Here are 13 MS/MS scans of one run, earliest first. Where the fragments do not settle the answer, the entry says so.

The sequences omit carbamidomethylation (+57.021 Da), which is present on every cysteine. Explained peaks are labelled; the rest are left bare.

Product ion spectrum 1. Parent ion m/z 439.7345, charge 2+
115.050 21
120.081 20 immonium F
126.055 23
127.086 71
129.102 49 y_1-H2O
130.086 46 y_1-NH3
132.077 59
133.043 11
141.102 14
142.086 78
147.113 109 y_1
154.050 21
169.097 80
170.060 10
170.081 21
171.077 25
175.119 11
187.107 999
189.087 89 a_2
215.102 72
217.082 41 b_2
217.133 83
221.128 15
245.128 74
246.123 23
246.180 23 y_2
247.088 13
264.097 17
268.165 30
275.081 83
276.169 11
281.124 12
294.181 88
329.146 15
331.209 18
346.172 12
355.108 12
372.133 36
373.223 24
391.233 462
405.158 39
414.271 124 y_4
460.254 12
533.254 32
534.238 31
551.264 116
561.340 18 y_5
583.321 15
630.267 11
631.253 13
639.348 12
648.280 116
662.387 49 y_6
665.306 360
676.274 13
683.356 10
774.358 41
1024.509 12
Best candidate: SETFPAVK, highly likely
Elemental formula: C40H63N9O13 | Backbone bonds with an ion: 5 of 7 | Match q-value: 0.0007 | Order not shown by the fragments: S1-E2, P5-A6

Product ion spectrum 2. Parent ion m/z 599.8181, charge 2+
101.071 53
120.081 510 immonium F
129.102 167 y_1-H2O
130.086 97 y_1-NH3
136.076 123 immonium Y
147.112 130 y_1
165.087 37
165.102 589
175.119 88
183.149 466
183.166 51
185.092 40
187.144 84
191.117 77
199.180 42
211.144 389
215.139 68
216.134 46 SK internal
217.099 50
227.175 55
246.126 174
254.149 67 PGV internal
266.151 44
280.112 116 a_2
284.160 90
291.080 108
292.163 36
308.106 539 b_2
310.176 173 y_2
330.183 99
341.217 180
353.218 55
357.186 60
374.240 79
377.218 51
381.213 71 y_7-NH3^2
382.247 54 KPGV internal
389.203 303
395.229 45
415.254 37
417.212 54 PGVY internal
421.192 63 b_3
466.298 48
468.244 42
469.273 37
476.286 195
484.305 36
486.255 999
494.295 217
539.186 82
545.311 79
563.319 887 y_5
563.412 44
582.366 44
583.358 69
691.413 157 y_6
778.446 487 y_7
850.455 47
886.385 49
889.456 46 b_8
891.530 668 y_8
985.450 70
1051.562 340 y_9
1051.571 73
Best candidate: FCLSKPGVYK, almost certain
Elemental formula: C56H87N13O14S | Backbone bonds with an ion: 7 of 9 | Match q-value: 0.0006 | Order not shown by the fragments: P6-V8

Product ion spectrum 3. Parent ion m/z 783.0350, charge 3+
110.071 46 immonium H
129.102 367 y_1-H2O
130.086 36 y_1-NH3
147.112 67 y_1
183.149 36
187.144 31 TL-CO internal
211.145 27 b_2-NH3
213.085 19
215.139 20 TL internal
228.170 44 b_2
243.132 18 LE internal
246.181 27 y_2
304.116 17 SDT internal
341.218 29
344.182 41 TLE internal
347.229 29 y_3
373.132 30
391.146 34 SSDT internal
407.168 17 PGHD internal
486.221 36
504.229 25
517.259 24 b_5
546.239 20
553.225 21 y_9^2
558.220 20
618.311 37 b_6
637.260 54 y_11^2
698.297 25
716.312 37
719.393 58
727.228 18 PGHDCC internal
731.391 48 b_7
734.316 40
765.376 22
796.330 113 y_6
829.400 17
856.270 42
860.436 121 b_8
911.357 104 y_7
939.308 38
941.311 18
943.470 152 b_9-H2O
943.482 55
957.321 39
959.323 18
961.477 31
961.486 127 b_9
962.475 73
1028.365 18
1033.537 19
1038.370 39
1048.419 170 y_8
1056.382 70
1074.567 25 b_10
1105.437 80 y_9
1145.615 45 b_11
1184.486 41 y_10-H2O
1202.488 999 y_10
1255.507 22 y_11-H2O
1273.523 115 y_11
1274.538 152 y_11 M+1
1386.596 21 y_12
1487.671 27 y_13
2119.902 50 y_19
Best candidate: KVSSDTLETIAPGHDCCETVK, almost certain
Elemental formula: C96H159N27O37S2 | Backbone bonds with an ion: 15 of 20 | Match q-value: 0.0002 | Order not shown by the fragments: K1-V2, S3-D5, C16-E18

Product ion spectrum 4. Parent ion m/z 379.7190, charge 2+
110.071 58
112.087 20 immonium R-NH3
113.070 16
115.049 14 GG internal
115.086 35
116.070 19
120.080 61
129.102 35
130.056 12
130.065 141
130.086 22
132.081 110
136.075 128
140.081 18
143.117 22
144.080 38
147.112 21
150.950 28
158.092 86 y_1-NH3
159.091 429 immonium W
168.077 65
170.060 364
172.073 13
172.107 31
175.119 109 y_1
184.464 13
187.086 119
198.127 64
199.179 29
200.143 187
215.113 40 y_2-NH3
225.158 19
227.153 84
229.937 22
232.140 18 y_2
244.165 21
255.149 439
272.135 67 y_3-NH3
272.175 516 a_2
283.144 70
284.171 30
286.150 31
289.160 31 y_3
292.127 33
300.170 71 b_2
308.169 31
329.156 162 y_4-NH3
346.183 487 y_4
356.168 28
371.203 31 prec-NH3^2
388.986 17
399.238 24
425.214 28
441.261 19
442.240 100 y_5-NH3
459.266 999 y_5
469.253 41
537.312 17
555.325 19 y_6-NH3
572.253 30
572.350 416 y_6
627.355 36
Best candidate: WLIGGGR, almost certain
Elemental formula: C35H55N11O8 | Backbone bonds with an ion: 6 of 6 | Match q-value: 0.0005 | Order not shown by the fragments: none

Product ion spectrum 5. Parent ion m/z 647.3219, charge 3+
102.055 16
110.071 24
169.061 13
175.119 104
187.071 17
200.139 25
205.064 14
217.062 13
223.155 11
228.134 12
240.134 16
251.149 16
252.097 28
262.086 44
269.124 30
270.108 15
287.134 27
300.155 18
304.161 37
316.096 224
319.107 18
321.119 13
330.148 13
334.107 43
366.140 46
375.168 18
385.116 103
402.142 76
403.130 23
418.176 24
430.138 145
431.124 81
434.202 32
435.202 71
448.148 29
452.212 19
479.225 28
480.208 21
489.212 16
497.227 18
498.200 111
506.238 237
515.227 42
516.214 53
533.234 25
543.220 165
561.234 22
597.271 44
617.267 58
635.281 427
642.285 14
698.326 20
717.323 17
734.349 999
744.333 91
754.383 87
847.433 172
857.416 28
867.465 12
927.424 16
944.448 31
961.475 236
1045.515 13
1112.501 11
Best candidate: no peptide assigned

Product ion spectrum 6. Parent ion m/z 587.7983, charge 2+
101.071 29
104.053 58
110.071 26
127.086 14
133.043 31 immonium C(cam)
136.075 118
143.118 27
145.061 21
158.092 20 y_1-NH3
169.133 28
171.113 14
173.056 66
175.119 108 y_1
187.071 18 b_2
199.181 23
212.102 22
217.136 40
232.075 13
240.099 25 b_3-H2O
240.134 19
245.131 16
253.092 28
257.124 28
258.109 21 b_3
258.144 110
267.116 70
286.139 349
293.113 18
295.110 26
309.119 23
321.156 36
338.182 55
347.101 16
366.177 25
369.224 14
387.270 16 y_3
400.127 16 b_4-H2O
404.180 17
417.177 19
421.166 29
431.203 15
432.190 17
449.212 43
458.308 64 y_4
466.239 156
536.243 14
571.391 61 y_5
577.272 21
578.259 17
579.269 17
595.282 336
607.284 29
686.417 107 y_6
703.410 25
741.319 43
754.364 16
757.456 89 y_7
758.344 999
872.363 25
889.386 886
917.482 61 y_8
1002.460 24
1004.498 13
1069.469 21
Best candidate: EGACADIALVR, highly likely
Elemental formula: C48H83N15O17S | Backbone bonds with an ion: 8 of 10 | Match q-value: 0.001 | Order not shown by the fragments: E1-G2, L9-V10

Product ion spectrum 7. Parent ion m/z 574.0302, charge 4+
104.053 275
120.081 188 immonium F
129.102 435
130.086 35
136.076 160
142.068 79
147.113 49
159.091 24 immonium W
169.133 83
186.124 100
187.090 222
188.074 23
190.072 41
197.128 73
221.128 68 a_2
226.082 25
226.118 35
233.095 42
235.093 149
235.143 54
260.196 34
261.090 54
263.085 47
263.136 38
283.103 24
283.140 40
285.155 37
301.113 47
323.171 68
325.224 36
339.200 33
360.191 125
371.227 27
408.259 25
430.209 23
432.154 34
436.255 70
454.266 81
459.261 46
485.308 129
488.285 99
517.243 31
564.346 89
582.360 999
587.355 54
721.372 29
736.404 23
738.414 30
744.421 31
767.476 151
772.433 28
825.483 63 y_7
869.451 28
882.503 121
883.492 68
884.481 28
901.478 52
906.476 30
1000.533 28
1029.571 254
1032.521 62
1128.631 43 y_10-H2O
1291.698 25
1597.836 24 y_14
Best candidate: TFWTCPHCGLHAPLTPLER, about even

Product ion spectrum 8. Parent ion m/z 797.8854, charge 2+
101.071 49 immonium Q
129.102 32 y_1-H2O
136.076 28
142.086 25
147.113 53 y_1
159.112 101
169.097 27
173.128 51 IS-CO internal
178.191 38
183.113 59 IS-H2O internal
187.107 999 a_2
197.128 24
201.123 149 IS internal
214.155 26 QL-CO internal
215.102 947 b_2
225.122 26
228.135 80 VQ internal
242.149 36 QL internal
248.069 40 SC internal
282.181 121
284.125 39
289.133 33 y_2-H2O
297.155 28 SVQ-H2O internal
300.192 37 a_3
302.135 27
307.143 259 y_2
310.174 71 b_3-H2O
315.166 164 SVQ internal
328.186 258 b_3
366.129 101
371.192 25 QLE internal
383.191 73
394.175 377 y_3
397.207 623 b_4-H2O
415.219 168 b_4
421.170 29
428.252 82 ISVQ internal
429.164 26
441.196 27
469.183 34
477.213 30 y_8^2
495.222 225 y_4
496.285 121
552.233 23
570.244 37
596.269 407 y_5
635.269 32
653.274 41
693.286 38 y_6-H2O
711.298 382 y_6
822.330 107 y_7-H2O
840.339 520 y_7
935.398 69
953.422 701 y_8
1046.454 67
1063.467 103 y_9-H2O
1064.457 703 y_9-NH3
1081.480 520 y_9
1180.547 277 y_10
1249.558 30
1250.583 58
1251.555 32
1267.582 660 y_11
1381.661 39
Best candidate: DVISVQLEDTTSCK, almost certain
Elemental formula: C65H111N17O27S | Backbone bonds with an ion: 12 of 13 | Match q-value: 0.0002 | Order not shown by the fragments: D1-V2

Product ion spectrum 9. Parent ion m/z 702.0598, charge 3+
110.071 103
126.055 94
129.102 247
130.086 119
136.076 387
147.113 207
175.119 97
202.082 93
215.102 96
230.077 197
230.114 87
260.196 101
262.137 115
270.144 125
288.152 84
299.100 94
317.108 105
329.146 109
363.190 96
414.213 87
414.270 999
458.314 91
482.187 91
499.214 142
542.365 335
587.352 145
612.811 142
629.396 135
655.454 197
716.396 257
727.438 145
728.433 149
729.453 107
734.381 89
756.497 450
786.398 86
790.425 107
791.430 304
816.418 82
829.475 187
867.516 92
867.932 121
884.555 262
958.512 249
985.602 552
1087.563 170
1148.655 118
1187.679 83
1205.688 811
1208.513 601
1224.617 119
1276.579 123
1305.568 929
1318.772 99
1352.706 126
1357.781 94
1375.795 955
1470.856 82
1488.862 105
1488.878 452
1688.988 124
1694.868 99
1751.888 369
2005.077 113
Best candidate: unassigned

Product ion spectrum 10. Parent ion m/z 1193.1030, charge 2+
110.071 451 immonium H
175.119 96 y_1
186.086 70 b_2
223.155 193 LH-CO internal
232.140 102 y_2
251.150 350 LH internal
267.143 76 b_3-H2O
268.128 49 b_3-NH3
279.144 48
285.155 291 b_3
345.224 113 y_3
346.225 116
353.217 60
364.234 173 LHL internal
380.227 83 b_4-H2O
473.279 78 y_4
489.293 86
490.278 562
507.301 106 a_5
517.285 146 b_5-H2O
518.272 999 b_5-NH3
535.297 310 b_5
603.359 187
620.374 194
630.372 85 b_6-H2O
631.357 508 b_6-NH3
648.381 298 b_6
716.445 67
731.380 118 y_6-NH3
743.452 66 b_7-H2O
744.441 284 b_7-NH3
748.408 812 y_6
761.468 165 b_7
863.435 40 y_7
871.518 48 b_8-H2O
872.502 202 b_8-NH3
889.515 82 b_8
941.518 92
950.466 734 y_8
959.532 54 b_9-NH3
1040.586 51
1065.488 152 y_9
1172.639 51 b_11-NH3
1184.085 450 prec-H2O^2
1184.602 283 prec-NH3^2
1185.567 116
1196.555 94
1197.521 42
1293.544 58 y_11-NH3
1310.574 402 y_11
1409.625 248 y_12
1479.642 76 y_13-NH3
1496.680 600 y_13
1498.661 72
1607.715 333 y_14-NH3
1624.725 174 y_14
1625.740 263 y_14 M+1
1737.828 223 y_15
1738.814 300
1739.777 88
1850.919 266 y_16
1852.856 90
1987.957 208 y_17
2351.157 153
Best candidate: QGVLHLLQSVNMDSDQFQLGR, almost certain
Elemental formula: C102H165N31O33S | Backbone bonds with an ion: 17 of 20 | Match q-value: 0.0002 | Order not shown by the fragments: Q1-G2, N11-M12, Q16-F17

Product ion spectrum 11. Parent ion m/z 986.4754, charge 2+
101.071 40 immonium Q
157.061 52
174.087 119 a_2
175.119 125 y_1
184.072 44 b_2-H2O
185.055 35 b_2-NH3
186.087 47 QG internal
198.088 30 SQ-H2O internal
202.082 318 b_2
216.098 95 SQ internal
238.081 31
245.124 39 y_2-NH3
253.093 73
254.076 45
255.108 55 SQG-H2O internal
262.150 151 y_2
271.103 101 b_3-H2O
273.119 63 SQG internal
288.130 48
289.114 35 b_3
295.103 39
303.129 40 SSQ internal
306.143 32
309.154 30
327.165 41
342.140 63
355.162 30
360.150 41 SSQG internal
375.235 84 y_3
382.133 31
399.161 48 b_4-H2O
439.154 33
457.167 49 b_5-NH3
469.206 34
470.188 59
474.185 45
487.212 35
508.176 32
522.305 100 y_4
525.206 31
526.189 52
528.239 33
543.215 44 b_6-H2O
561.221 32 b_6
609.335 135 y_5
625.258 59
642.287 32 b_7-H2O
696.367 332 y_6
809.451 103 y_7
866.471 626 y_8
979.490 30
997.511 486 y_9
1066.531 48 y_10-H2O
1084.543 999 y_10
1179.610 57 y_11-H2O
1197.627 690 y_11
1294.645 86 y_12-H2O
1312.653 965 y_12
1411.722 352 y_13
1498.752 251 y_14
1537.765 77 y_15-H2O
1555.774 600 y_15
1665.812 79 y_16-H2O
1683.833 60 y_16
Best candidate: NSSQGSVDLSMGLSSFISR, almost certain
Elemental formula: C81H134N24O31S | Backbone bonds with an ion: 17 of 18 | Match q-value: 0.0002 | Order not shown by the fragments: N1-S2

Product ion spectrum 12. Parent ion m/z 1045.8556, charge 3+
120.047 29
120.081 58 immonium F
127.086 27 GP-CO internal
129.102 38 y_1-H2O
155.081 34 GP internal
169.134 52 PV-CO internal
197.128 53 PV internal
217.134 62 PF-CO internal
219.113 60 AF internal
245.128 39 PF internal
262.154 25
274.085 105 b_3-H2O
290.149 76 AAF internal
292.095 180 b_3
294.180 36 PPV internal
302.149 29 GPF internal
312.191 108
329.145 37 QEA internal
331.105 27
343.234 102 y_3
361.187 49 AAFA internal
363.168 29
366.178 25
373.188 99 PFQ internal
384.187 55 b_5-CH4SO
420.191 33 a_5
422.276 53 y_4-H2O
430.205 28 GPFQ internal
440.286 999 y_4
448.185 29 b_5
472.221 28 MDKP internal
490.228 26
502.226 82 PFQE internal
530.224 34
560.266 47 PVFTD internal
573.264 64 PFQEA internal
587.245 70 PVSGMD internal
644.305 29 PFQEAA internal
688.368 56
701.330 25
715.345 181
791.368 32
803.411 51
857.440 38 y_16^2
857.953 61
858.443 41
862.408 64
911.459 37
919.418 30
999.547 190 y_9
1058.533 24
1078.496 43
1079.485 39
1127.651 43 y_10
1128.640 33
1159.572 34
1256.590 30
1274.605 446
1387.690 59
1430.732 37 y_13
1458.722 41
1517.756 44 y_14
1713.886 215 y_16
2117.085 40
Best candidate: GSM(ox)VGPFQEAAFALPVSGMDKPVFTDPPVK, highly likely
Elemental formula: C143H219N33O42S2 | Backbone bonds with an ion: 9 of 29 | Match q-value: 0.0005 | Order not shown by the fragments: G1-M3, V4-G5, P6-L14, P15-V16, G18-D20, P22-D26, P28-K30

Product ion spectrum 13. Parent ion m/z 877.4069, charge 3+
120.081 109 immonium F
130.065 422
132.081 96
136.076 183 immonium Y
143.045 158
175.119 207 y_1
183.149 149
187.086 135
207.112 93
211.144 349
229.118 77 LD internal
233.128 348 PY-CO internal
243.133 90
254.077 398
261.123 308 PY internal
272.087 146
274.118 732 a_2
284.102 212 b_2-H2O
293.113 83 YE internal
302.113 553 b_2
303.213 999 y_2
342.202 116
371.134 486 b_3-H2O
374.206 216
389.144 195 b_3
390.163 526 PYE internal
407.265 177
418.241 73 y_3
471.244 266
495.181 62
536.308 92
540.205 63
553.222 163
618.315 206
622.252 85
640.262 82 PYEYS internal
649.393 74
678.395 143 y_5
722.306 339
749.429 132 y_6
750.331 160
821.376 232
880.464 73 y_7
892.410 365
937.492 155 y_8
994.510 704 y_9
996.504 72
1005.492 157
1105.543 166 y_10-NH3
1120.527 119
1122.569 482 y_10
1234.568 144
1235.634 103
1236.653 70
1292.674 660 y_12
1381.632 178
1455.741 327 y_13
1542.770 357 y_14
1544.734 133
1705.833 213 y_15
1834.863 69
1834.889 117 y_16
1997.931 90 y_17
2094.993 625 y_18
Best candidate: DWSFPYEYSYGLQGGMAFLDKR, almost certain
Elemental formula: C123H168N28O35S | Backbone bonds with an ion: 18 of 21 | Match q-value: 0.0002 | Order not shown by the fragments: D1-W2, G11-L12, F18-L19

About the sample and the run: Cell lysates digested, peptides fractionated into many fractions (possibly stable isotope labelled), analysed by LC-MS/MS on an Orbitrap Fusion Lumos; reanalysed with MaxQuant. Conditions of this sample: material: cells. The enzyme used for digestion was trypsin. The data come from Orbitrap Fusion Lumos.